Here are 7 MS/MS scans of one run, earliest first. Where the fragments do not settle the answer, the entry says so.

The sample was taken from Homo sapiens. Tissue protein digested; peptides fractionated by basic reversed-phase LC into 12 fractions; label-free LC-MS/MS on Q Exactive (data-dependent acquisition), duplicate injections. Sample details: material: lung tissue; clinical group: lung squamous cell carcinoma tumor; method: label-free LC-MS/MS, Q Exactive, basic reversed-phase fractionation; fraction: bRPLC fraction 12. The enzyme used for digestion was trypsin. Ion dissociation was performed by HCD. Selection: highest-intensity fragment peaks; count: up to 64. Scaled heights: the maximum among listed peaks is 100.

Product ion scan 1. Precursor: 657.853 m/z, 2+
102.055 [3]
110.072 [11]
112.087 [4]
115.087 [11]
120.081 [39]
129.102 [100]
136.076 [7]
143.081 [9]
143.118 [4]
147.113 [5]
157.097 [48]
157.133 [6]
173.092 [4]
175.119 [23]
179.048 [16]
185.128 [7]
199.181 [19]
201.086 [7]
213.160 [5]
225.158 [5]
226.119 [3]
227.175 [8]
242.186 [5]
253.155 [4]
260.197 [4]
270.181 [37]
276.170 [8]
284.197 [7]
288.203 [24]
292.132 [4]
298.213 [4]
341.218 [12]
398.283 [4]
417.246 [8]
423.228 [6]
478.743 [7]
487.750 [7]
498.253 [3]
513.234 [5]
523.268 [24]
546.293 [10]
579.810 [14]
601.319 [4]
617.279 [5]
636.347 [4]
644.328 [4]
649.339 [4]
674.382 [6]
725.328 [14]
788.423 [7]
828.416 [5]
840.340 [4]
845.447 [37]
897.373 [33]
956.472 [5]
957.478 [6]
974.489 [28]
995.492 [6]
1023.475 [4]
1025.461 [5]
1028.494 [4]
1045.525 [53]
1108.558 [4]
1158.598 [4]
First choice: (+43.01)-LIAEGNKEELR - confident
Annotated peaks: immonium E at 102.055; immonium R-NH3 at 112.087; a1 at 129.102; b1 at 157.097; int(IA-CO) at 157.133; int(AE-CO) at 173.092; y1 at 175.119; int(IA) at 185.128; int(AE) at 201.086; a2 at 242.186; b2 at 270.181; y2 at 288.203; b3 at 341.218; y3 at 417.246; y7 2+ at 423.228; y8-H2O 2+ at 478.743; y8 2+ at 487.750; y9 2+ at 523.268; y4 at 546.293; y10 2+ at 579.810; precursor-NH3 2+ at 649.339; y5 at 674.382; y6 at 788.423; y7-NH3 at 828.416; y7 at 845.447; y8-H2O at 956.472; y8-H2O iso1 at 957.478; y8 at 974.489; y9-NH3 at 1028.494; y9 at 1045.525

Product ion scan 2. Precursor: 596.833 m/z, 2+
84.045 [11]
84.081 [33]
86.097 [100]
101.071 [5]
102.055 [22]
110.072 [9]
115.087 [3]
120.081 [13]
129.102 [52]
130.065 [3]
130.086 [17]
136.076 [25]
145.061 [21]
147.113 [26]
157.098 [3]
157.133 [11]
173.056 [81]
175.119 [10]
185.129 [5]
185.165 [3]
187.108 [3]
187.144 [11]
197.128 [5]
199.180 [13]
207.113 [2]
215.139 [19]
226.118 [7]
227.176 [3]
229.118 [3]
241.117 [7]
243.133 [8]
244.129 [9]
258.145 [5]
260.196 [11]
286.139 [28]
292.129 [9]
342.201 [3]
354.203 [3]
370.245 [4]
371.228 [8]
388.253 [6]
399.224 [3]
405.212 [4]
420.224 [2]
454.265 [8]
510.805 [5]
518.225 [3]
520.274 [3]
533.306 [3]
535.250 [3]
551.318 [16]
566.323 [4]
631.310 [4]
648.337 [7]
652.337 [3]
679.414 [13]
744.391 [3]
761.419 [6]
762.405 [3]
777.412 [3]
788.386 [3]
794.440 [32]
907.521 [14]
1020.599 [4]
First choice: (+43.01)-ELIDKYQLK - confident
Annotated peaks: immonium E-H2O at 84.045; immonium K-NH3 at 84.081; immonium L/I at 86.097; immonium Q at 101.071; immonium E at 102.055; y1-H2O at 129.102; y1-NH3 at 130.086; immonium Y at 136.076; a1 at 145.061; y1 at 147.113; b1 at 173.056; int(LI-CO) at 199.180; int(LI) at 227.176; int(ID) at 229.118; int(DK) at 244.129; a2 at 258.145; y2 at 260.196; b2 at 286.139; int(YQ) at 292.129; int(LID) at 342.201; y3-H2O at 370.245; a3 at 371.228; y3 at 388.253; b3 at 399.224; int(YQL) at 405.212; int(KYQ) at 420.224; y7 2+ at 454.265; y8 2+ at 510.805; int(IDKY) at 520.274; y4-H2O at 533.306; int(DKYQ) at 535.250; y4 at 551.318; y5 at 679.414; y6-NH3 at 777.412; b6-NH3 at 788.386; y6 at 794.440; y7 at 907.521; y8 at 1020.599

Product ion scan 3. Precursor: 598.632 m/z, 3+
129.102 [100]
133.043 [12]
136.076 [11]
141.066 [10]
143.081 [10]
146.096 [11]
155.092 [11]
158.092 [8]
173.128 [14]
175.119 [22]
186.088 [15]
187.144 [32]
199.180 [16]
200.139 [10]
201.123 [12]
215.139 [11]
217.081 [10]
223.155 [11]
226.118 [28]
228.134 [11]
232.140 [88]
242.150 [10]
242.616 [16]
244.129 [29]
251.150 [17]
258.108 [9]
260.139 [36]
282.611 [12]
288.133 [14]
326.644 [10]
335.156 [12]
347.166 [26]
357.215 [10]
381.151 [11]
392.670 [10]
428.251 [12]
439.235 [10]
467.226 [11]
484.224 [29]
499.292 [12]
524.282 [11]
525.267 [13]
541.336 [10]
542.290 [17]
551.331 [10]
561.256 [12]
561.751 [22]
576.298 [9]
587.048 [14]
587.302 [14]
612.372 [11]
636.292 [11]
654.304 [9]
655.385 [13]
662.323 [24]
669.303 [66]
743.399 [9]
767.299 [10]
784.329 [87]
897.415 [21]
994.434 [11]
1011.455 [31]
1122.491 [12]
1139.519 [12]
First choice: (+43.01)-AADKLIQNLDANHDGR - confident
Annotated peaks: a2 at 158.092; y1 at 175.119; b2 at 186.088; int(NL-CO) at 200.139; int(NL) at 228.134; y2 at 232.140; int(IQ) at 242.150; y4 2+ at 242.616; int(DK) at 244.129; y6-NH3 2+ at 326.644; y6 2+ at 335.156; y3 at 347.166; int(DKL) at 357.215; y7 2+ at 392.670; int(ADKL) at 428.251; y4 at 484.224; b5-H2O at 524.282; b5-NH3 at 525.267; b5 at 542.290; y10-H2O 2+ at 561.256; y10-NH3 2+ at 561.751; b6 at 655.385; y6 at 669.303; y7-NH3 at 767.299; y7 at 784.329; y8 at 897.415; y9-NH3 at 994.434; y9 at 1011.455; y10-NH3 at 1122.491; y10 at 1139.519

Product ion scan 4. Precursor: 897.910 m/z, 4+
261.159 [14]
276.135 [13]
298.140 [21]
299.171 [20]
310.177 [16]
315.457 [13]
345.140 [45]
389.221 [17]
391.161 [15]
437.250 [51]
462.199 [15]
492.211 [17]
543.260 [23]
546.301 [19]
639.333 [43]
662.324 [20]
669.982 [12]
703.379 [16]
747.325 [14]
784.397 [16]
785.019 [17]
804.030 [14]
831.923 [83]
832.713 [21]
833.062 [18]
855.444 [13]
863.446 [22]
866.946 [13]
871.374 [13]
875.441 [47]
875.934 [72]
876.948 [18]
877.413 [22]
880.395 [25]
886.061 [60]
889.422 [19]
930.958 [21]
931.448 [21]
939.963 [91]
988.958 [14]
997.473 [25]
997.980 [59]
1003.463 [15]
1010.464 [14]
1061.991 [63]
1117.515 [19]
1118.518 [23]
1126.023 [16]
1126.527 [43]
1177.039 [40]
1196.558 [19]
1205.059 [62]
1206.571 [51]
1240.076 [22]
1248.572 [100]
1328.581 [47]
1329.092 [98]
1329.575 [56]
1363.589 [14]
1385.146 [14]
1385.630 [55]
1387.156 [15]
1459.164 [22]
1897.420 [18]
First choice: EVVTDQ(+0.98)FLC(+57.02)SGTQEDESPC(+57.02)KGESGGAVFLERR - leaning; EVVTDQFLC(+57.02)SGTQEDESPC(+57.02)KGESGGAVFLERR selected as M+1 - doubtful; EVVTDQFLC(+57.02)SGTQ(+0.98)EDESPC(+57.02)KGESGGAVFLERR - doubtful
Annotated peaks for the leading candidate: int(FL) at 261.159; b3-H2O at 310.177; y7-NH3 2+ at 437.250; y10 2+ at 546.301; y12 2+ at 639.333; y13 2+ at 703.379; y15 2+ at 831.923; y23 3+ at 832.713; y16 2+ at 875.441; y24 3+ at 886.061; y17-H2O 2+ at 930.958; y17-NH3 2+ at 931.448; y17 2+ at 939.963; y18-NH3 2+ at 988.958; y18 2+ at 997.473; y18 2+ iso1 at 997.980; y19 2+ at 1061.991; y20-NH3 2+ at 1117.515; y20 2+ at 1126.023; y22 2+ at 1205.059; y23 2+ at 1248.572; y24 2+ at 1328.581; y24 2+ iso1 at 1329.092

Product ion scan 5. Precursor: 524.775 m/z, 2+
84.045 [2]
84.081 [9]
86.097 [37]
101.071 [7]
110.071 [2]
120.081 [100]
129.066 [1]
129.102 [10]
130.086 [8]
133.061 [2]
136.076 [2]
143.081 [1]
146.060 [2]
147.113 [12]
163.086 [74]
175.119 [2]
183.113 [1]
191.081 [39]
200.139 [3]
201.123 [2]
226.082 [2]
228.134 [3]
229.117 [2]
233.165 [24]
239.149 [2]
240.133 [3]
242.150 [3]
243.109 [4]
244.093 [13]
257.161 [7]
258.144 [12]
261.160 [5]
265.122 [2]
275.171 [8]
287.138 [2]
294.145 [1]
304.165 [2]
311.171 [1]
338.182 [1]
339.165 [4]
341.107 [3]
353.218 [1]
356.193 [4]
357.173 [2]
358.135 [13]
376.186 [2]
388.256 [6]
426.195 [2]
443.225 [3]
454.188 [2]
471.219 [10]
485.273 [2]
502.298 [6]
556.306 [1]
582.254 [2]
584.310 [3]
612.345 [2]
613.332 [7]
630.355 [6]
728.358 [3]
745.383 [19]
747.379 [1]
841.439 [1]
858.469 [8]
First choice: (+43.01)-FLDQNLQK - confident
Annotated peaks: immonium Q-NH3 at 84.045; immonium K-NH3 at 84.081; immonium L/I at 86.097; immonium Q at 101.071; immonium F at 120.081; y1-H2O at 129.102; y1-NH3 at 130.086; y1 at 147.113; a1 at 163.086; b1 at 191.081; int(NL-CO) at 200.139; int(LD-CO) at 201.123; int(NL) at 228.134; int(LD) at 229.117; int(LQ) at 242.150; int(QN) at 243.109; int(DQ) at 244.093; y2-H2O at 257.161; y2-NH3 at 258.144; y2 at 275.171; b2 at 304.165; int(QNL) at 356.193; int(DQN) at 358.135; y3 at 388.256; int(LDQN) at 471.219; y4-NH3 at 485.273; y4 at 502.298; y5-NH3 at 613.332; y5 at 630.355; y6-NH3 at 728.358; y6 at 745.383; y7-NH3 at 841.439; y7 at 858.469

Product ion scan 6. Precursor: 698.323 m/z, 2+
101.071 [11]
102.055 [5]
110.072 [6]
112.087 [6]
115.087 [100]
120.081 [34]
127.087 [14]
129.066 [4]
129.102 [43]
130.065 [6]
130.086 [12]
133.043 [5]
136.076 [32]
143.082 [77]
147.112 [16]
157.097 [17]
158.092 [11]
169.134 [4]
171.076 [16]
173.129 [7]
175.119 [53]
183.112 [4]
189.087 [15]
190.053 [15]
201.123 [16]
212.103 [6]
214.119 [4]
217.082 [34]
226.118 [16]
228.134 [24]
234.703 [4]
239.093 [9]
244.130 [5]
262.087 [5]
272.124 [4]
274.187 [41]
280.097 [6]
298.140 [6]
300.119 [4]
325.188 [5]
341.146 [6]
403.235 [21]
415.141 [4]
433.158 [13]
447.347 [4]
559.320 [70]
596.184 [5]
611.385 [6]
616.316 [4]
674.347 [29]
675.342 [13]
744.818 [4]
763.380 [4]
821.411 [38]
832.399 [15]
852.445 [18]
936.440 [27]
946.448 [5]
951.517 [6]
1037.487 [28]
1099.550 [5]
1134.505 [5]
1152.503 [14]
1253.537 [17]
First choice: (+43.01)-VTDTDFDGVEVR - confident
Annotated peaks: immonium E at 102.055; immonium R-NH3 at 112.087; a1 at 115.087; immonium F at 120.081; int(GV-CO) at 129.102; b1 at 143.082; int(GV) at 157.097; y1-NH3 at 158.092; y1 at 175.119; int(TD-CO) at 189.087; int(TD) at 217.082; b2-H2O at 226.118; b2 at 244.130; int(DGV) at 272.124; y2 at 274.187; b3-H2O at 341.146; y3 at 403.235; int(TDTD) at 433.158; y5 at 559.320; y6 at 674.347; y7 at 821.411; y8 at 936.440; y9 at 1037.487; y10-H2O at 1134.505; y10 at 1152.503

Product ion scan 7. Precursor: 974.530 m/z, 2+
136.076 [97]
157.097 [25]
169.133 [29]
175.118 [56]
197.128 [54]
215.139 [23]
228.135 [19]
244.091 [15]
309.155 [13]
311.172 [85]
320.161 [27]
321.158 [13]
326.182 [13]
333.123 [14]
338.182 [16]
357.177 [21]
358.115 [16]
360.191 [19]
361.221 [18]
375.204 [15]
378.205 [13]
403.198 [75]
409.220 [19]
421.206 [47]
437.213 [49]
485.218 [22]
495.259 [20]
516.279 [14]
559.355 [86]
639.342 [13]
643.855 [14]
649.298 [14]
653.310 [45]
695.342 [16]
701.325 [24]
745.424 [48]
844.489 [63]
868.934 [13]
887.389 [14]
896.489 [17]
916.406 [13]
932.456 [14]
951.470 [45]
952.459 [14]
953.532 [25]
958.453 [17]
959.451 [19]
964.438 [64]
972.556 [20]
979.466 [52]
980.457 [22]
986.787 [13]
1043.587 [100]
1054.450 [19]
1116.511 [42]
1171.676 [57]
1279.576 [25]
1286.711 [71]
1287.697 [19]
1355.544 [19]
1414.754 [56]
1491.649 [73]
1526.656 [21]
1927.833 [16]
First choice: (+43.01)-LYTLQDKAQVADVVVSR - confident
Annotated peaks: immonium Y at 136.076; b1 at 157.097; y1 at 175.118; int(TL-H2O) at 197.128; int(TL) at 215.139; int(QV) at 228.135; int(QD) at 244.091; b2 at 320.161; int(LQD) at 357.177; int(YTL-H2O) at 360.191; y3 at 361.221; int(YTL) at 378.205; b3-H2O at 403.198; b3 at 421.206; b4-H2O at 516.279; y5 at 559.355; y12 2+ at 643.855; b12 2+ at 695.342; y7 at 745.424; y8 at 844.489; y16 2+ at 896.489; y9 at 972.556; y10 at 1043.587; y11 at 1171.676; y12 at 1286.711; y13 at 1414.754